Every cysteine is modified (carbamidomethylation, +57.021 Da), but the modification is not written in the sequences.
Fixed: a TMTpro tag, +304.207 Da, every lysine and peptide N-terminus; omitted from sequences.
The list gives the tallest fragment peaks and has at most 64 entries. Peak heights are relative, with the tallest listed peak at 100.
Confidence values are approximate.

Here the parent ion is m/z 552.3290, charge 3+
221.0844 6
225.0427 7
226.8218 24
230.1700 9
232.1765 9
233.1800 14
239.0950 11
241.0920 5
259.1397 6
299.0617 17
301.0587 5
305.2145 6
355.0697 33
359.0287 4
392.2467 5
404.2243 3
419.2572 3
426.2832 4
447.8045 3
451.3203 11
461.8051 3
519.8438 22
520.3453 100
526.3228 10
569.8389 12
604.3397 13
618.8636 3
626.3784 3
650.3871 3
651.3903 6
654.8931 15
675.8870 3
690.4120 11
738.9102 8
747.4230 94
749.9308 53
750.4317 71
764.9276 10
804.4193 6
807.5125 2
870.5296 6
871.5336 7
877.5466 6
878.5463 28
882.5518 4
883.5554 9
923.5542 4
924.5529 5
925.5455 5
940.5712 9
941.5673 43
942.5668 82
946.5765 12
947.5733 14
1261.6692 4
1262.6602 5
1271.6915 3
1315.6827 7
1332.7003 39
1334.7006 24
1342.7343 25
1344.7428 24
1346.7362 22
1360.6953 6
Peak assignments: 259.1397: y2-NH3 | 305.2145: whole tag | 404.2243: y4 | 419.2572: b1 | 426.2832: b2^2+ | 461.8051: b3^2+ | 526.3228: b4^2+ | 569.8389: b5^2+ | 604.3397: y6 | 618.8636: y9^2+ | 626.3784: b6^2+ | 654.8931: b7^2+ | 690.4120: b8^2+ | 804.4193: y8
Match: NKAESLGATR
Confidence: good, 90%
Mods: only the fixed ones
Chemical formula: C58[13C]14H125N17[15N]4O22
Monoisotopic mass: 1653.9659 Da
Precursor mass error: -0.4 ppm
Bonds covered: 8 of 9
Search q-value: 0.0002
Protein: Response regulatory domain-containing protein (Bd3751, Q6MH14)
Residues: 97-106
Protein's organism: Bdellovibrio bacteriovorus
Stretches of unproven order: T9-R10

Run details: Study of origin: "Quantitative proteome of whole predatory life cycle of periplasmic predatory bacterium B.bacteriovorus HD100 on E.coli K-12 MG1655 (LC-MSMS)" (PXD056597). Biological source: Bdellovibrio bacteriovorus HD100. Conditions of this sample: strain: HD100 and K-12 MG1655; material: cell pellet; genotype: wild type; medium: Ca/HEPES buffer. For digestion, trypsin was used. The mass spectrometer was Orbitrap Fusion Lumos.